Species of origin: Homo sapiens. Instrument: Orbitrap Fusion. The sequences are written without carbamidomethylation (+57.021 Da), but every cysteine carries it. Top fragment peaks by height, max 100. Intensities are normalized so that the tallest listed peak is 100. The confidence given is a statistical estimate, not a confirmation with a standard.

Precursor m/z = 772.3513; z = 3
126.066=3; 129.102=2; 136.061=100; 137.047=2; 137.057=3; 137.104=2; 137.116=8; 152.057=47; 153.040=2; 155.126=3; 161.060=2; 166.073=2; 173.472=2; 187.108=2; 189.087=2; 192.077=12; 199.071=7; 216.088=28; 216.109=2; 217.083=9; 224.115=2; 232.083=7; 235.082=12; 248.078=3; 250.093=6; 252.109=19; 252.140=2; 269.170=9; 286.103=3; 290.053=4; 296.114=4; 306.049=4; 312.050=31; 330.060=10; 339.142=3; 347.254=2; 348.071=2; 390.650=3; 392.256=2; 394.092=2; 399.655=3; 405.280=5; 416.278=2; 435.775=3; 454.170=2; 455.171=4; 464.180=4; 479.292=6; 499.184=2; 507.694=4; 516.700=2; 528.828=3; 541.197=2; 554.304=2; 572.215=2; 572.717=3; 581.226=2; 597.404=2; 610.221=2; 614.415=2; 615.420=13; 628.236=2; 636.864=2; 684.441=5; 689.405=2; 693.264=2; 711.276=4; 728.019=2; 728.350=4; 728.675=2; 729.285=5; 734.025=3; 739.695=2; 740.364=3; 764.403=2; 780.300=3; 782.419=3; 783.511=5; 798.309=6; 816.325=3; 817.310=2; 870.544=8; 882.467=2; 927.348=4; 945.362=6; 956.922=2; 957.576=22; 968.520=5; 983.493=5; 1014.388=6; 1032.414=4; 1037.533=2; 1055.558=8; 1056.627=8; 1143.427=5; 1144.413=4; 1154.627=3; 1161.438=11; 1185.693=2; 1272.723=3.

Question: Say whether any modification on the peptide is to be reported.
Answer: Affirmative: phosphorylation on S16, a heavy SILAC label on K19 and a heavy SILAC label on K21.

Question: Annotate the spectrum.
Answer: 155.126 = y1 | 269.170 = y2 | 405.280 = y3 | 615.420 = y5 | 782.419 = y6 | 968.520 = y8 | 1055.558 = y9 | 1154.627 = y10 | 252.109 = b2 | 339.142 = b3 | 454.170 = b4 | 541.197 = b5 | 628.236 = b6 | 729.285 = b7 | 816.325 = b8 | 945.362 = b9 | 1032.414 = b10 | 516.700 = b10^2+ | 1161.438 = b11 | 581.226 = b11^2+ | 137.116 = y1-H2O | 252.140 = y2-NH3 | 684.441 = y6-H3PO4 | 764.403 = y6-H2O | 783.511 = y7-H3PO4 | 392.256 = y7-H3PO4^2+ | 870.544 = y8-H3PO4 | 435.775 = y8-H3PO4^2+ | 957.576 = y9-H3PO4 | 1037.533 = y9-H2O | 479.292 = y9-H3PO4^2+ | 1056.627 = y10-H3PO4 | 528.828 = y10-H3PO4^2+ | 1185.693 = y11-H3PO4 | 1272.723 = y12-H3PO4 | 636.864 = y12-H3PO4^2+ | 882.467 = y17-H3PO4^2+ | 983.493 = y19-H3PO4^2+ | 235.082 = b2-NH3 | 610.221 = b6-H2O | 711.276 = b7-H2O | 798.309 = b8-H2O | 399.655 = b8-H2O^2+ | 927.348 = b9-H2O | 464.180 = b9-H2O^2+ | 1014.388 = b10-H2O | 507.694 = b10-H2O^2+ | 1143.427 = b11-H2O | 1144.413 = b11-NH3 | 572.215 = b11-H2O^2+ | 572.717 = b11-NH3^2+ | 224.115 = a2 | 739.695 = precursor-H3PO4^3+ | 187.108 = internal VS | 189.087 = internal ST | 199.071 = internal SE-H2O | 217.083 = internal SE | 347.254 = internal PLK[+8.0142]

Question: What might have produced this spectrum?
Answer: NHSDSSTSESEVSSVS[+79.9663]PLK[+8.0142]NK[+8.0142] (0.99)